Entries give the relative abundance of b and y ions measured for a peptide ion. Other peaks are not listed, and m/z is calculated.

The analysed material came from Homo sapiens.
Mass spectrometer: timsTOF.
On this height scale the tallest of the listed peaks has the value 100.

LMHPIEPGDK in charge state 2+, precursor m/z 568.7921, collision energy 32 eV
319.161 71 y3
382.191 56 b3
416.214 100 y4
545.257 30 y5
658.341 49 y6
721.370 31 b6
755.393 100 y7
818.423 34 b7
875.444 71 b8
892.452 58 y8
1023.493 31 y9

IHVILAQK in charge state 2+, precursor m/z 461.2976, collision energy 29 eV
251.150 50 b2
275.171 67 y2
346.208 20 y3
350.219 100 b3
459.293 65 y4
463.303 55 b4
572.377 41 y5
576.387 40 b5
647.424 26 b6
671.445 65 y6
775.482 18 b7
808.504 26 y7

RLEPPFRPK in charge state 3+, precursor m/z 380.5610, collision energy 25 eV
244.166 31 y2
270.192 29 b2
322.698 37 y5++
371.224 11 y6++
399.235 98 b3
400.267 43 y3
448.759 62 b7++
496.288 24 b4
497.285 20 b8++
547.335 61 y4
644.388 100 y5
740.409 22 b6
741.441 32 y6